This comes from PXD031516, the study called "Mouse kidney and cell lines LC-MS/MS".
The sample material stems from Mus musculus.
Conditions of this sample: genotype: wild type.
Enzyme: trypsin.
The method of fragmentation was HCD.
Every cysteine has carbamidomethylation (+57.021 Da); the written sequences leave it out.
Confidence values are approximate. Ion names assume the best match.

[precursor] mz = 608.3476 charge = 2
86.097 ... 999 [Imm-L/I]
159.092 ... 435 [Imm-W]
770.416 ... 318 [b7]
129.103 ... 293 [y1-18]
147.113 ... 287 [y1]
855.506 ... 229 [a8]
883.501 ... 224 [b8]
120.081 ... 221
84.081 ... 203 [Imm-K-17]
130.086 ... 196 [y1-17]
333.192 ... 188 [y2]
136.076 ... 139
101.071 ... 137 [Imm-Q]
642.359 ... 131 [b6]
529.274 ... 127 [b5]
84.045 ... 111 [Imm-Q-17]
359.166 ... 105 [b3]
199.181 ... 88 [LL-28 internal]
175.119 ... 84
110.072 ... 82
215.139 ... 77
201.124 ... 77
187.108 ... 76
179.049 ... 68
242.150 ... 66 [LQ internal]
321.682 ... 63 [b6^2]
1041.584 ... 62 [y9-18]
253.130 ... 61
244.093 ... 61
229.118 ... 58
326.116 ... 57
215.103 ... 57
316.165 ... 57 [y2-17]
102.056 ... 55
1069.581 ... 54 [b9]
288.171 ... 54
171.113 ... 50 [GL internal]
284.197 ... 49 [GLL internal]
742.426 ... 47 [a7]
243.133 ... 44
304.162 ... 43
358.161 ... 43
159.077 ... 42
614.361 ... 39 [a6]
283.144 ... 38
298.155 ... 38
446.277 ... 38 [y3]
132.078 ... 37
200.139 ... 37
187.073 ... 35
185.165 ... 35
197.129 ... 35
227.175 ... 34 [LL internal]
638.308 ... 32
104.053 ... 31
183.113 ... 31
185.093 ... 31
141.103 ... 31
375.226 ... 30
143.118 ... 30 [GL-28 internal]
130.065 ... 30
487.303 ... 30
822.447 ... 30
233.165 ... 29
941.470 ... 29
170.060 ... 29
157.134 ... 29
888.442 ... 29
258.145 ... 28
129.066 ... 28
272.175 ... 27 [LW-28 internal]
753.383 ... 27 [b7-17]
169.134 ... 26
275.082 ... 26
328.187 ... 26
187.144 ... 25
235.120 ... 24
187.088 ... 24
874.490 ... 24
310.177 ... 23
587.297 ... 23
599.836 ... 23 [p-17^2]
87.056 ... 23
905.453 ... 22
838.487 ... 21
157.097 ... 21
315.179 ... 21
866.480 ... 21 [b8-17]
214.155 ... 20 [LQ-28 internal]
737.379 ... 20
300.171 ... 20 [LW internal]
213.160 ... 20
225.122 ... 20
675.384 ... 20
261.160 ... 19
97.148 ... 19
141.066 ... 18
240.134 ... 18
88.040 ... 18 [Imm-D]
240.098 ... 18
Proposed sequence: RSDGLLQLWK
Match confidence: 0.99
Formula: C55H90N16O15
Calculated monoisotopic mass: 1214.6772 Da
Precursor mass error: +2.9 ppm
Backbone bonds with an ion: 6 of 9
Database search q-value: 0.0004
Taxon: Mus musculus
Order not shown by the fragments: R1-D3, G4-L5